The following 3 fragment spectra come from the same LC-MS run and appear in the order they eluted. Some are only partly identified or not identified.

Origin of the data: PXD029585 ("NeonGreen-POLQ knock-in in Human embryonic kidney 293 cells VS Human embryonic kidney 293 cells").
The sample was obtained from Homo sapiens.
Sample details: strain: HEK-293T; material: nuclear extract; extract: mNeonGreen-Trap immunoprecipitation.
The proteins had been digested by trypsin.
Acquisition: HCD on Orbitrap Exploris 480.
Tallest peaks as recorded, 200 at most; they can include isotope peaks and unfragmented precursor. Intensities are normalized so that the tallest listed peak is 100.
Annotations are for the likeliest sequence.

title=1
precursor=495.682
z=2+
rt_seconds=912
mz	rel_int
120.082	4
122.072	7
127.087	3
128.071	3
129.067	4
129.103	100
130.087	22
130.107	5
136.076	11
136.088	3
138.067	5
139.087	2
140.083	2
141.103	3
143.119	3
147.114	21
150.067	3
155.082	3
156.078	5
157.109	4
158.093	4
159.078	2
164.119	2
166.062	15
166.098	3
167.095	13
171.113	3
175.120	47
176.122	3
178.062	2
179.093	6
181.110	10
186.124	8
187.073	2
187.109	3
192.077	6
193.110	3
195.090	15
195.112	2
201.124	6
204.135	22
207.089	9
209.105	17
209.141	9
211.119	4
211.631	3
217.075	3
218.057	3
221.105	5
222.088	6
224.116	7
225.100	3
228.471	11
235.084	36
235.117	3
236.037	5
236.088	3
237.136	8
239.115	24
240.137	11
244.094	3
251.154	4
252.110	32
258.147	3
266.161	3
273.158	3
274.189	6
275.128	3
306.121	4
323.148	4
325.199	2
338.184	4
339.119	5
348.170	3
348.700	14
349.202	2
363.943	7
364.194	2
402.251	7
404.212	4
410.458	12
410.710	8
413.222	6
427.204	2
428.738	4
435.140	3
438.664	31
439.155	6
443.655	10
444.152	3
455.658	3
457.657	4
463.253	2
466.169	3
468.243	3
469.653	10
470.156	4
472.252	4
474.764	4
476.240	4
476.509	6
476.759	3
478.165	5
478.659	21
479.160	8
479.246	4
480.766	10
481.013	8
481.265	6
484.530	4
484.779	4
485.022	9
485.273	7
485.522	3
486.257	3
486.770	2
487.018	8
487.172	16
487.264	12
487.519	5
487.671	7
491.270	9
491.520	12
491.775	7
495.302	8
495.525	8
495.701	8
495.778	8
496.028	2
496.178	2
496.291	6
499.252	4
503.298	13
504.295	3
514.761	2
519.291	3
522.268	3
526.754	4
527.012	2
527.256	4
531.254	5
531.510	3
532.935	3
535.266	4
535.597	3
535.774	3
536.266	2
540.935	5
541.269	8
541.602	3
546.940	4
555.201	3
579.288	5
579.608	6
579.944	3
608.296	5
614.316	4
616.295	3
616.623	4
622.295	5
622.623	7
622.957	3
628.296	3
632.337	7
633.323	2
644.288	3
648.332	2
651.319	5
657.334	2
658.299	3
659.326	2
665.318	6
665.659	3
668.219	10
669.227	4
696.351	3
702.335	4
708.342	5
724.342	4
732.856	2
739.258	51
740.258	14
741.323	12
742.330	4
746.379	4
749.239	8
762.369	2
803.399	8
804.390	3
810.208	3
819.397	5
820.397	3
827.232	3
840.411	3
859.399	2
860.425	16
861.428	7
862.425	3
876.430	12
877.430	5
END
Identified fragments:
y1-H2O: 129.103
y1-NH3: 130.087
y1-H2O M+1: 130.107
y1: 147.114
y2-H2O: 186.124
y2-NH3: 187.109
y2: 204.135
a2: 224.116
b2-NH3: 235.084
b2-NH3 M+1: 236.088
b2: 252.110
b3-NH3: 306.121
b3: 323.148
y8²⁺: 438.664
p-NH3²⁺: 487.172
p-NH3²⁺ M+1: 487.671
y6: 668.219
y6 M+1: 669.227
y7: 739.258
y7 M+1: 740.258
b8-NH3: 827.232
Candidate: NHACE(-h2o)M(ox)CGK
Reliability: 85%
Alternative assignments: anything else (confidence 15%)
Cleavages seen: 5 of 8
Measured neutral mass: 989.349 Da

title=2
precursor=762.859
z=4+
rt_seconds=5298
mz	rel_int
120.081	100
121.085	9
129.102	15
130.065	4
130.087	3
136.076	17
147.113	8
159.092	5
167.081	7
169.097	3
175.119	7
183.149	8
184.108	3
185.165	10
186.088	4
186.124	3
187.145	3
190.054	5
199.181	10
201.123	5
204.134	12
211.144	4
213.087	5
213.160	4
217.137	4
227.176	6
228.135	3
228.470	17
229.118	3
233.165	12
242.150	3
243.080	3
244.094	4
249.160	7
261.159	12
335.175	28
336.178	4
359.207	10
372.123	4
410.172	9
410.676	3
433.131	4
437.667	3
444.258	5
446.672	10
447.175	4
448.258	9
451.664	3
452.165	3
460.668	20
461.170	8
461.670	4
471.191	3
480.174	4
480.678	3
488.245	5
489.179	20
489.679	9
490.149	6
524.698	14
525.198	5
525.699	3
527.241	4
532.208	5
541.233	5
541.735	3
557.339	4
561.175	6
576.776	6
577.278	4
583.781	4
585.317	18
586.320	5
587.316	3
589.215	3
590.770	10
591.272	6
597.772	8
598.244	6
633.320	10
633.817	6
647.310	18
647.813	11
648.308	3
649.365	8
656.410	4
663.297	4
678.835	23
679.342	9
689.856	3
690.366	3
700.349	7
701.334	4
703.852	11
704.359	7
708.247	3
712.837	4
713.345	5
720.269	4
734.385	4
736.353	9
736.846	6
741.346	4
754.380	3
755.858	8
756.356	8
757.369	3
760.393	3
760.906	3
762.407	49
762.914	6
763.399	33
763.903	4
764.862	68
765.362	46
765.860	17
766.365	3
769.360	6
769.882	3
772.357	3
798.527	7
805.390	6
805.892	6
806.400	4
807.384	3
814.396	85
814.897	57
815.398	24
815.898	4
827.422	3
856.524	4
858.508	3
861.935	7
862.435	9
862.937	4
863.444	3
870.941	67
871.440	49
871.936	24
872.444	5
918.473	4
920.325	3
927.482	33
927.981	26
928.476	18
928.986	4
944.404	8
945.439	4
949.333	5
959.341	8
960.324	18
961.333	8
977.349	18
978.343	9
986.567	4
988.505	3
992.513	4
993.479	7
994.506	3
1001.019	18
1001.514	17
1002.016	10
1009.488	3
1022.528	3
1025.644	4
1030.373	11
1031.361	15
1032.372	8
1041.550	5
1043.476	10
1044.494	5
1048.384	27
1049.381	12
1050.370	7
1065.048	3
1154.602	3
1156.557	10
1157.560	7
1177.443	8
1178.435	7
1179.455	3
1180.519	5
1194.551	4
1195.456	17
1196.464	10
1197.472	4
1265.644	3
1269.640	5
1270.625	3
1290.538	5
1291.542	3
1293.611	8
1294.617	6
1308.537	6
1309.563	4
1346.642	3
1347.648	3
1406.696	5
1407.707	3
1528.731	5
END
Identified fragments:
immonium F: 120.081
immonium F M+1: 121.085
y1-H2O: 129.102
y1-NH3: 130.087
y1: 147.113
internal IV-CO: 185.165
y2-H2O: 186.124
internal LI-CO: 199.181
internal EV-CO: 201.123
y2: 204.134
internal IV: 213.160
internal LI: 227.176
internal EV: 229.118
internal FL-CO: 233.165
internal GDA: 244.094
internal FL: 261.159
y3: 335.175
y3 M+1: 336.178
y4: 448.258
y5: 585.317
y5 M+1: 586.320
b5-H2O: 589.215
y12²⁺: 678.835
y12²⁺ M+1: 679.342
y6: 700.349
y13²⁺: 736.353
y14-H2O²⁺: 755.858
y14-NH3²⁺: 756.356
y14²⁺: 764.862
y14²⁺ M+1: 765.362
y14²⁺ M+2: 765.860
y14²⁺ M+3: 766.365
y15-H2O²⁺: 805.390
y15-H2O²⁺ M+1: 805.892
y15-H2O²⁺ M+2: 806.400
y15²⁺: 814.396
y15²⁺ M+1: 814.897
y15²⁺ M+2: 815.398
y15²⁺ M+3: 815.898
y16-H2O²⁺: 861.935
y16-NH3²⁺: 862.435
y16-NH3²⁺ M+1: 862.937
y16-NH3²⁺ M+2: 863.444
y16²⁺: 870.941
y16²⁺ M+1: 871.440
y16²⁺ M+2: 871.936
y16²⁺ M+3: 872.444
y17-H2O²⁺: 918.473
b8: 920.325
y17²⁺: 927.482
y17²⁺ M+1: 927.981
y17²⁺ M+2: 928.476
b9-H2O: 959.341
b9-NH3: 960.324
b9-NH3 M+1: 961.333
b9: 977.349
y18-NH3²⁺: 992.513
y18²⁺: 1001.019
y18²⁺ M+1: 1001.514
y18²⁺ M+2: 1002.016
b10-H2O: 1030.373
b10-NH3: 1031.361
b10-NH3 M+1: 1032.372
b10: 1048.384
b10 M+1: 1049.381
y20²⁺: 1065.048
b11-H2O: 1177.443
b11: 1195.456
b11 M+1: 1196.464
b11 M+2: 1197.472
b12-H2O: 1290.538
b12-H2O M+1: 1291.542
b12: 1308.537
y14: 1528.731
Candidate: QM(ox)EVCE(-h2o)VCGAFLIVGDAQSRVDDHLMGK
Reliability: 45%
Alternative assignments: QM(ox)E(-h2o)VCEVCGAFLIVGDAQSRVDDHLMGK (confidence 40%); anything else (confidence 15%)
The peaks do not settle the modification site.
Measured neutral mass: 3047.407 Da

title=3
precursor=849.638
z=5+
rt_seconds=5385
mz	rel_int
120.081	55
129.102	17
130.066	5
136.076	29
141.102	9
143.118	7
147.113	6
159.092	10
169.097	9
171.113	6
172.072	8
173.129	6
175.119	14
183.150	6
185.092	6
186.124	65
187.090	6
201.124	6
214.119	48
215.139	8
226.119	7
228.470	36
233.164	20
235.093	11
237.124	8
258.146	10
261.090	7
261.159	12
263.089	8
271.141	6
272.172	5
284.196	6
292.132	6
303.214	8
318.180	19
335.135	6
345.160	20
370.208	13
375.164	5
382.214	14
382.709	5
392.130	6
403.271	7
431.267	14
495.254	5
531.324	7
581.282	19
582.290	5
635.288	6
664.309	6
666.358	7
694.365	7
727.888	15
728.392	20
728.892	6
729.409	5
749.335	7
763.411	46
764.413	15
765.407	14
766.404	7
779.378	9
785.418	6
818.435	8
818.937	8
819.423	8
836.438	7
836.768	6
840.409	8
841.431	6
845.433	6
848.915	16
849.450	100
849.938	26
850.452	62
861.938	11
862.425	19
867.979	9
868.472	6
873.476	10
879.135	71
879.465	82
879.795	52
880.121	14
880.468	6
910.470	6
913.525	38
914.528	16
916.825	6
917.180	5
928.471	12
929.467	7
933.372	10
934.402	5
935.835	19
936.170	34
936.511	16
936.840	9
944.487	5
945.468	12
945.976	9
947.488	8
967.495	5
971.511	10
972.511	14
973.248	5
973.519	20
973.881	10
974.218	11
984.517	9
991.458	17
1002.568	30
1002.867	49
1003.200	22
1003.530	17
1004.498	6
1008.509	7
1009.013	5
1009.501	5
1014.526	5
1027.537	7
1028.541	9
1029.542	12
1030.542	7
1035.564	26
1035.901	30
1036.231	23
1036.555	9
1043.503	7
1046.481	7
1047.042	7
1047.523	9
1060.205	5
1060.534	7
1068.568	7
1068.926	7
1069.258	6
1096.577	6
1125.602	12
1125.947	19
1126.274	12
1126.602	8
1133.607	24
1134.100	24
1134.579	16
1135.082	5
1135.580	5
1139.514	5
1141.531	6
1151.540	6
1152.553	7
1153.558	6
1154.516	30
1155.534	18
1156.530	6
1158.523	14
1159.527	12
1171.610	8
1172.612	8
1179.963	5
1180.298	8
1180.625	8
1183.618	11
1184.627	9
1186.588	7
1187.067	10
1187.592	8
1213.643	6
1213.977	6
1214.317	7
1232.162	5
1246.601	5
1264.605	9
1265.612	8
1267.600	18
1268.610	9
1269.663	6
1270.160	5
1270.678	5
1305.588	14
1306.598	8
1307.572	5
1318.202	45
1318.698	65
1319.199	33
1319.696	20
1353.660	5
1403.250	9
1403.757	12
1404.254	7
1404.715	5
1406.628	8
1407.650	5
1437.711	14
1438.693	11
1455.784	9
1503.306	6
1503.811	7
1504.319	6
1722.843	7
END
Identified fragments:
y1-H2O: 129.102
immonium Y: 136.076
y1: 147.113
immonium W: 159.092
a2: 186.124
b2: 214.119
internal SLG: 258.146
internal GNV: 271.141
internal LGL: 284.196
y2: 303.214
internal YGN: 335.135
b3: 345.160
internal GNVV: 370.208
internal MME: 392.130
y4: 531.324
internal PGSKPD: 582.290
y14-H2O²⁺: 861.938
y23³⁺: 879.135
y23³⁺ M+1: 879.465
y23³⁺ M+2: 879.795
y7: 913.525
y7 M+1: 914.528
y24³⁺: 916.825
y25³⁺: 935.835
y25³⁺ M+1: 936.170
y25³⁺ M+2: 936.511
y25³⁺ M+3: 936.840
y26³⁺: 973.519
y8: 1028.541
b29³⁺: 1029.542
y28³⁺: 1035.564
y28³⁺ M+1: 1035.901
y28³⁺ M+2: 1036.231
y29³⁺: 1068.568
y31³⁺: 1125.602
y19²⁺: 1133.607
y19²⁺ M+1: 1134.100
y32³⁺: 1179.963
y32³⁺ M+1: 1180.298
y32³⁺ M+2: 1180.625
y33³⁺: 1213.643
y33³⁺ M+1: 1213.977
y33³⁺ M+2: 1214.317
y21-H2O²⁺: 1232.162
y22²⁺: 1269.663
y22²⁺ M+1: 1270.160
b12-H2O: 1307.572
y23²⁺: 1318.202
y23²⁺ M+1: 1318.698
y23²⁺ M+2: 1319.199
y23²⁺ M+3: 1319.696
y25²⁺: 1403.250
y25²⁺ M+1: 1403.757
y25²⁺ M+2: 1404.254
b13: 1438.693
y27²⁺: 1503.306
y27²⁺ M+1: 1503.811
y27²⁺ M+2: 1504.319
Candidate: NVMMETYGNVVSLGLPGSKPDIISQLERGEDPWVLDRK isolated at M+1
Reliability: 90%
Cleavages seen: 20 of 37
Measured neutral mass: 4243.154 Da (M+1 peak)